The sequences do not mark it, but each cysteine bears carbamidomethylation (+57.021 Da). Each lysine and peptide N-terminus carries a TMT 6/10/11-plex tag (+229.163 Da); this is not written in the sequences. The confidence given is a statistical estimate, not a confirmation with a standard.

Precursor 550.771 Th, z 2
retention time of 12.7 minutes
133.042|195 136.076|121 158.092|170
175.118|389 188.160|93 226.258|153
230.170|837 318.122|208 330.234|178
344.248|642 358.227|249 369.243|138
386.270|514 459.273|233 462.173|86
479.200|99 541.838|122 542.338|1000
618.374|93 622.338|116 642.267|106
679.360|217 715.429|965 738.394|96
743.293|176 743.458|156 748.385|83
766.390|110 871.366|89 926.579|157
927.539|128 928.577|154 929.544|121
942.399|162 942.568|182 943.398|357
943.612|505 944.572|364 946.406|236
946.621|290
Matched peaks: 230.170: whole tag, 175.118: y1, 358.227: b1, 459.273: b2, 679.360: b4, 318.122: y2-NH3, 133.042: imm(C(cam)), 330.234: a1, 158.092: y1-NH3, 136.076: imm(Y), 622.338: b3, 766.390: b5, 642.267: y5, 479.200: y4, 738.394: a5, 462.173: y4-NH3, 748.385: b5-H2O
Suggested sequence: QTYGSCR
ID confidence: confident
Chemical formula: C42[13C]4H74N13[15N]O15S
Theoretical neutral mass: 1099.5283 Da
Explained intensity: 34%
Cleavages seen: 6 of 6
Residues whose order the peaks leave open: none

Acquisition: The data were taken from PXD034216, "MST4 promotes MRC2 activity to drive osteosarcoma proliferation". In terms of species, the sample is from Homo sapiens. The sample: strain: SaOS-2; material: osteosarcoma cells; tmt mix: MST4 overexpression and empty vector control, three replicates each. Proteins were cut into peptides with trypsin. Mass spectrometer Orbitrap Fusion, fragmentation HCD.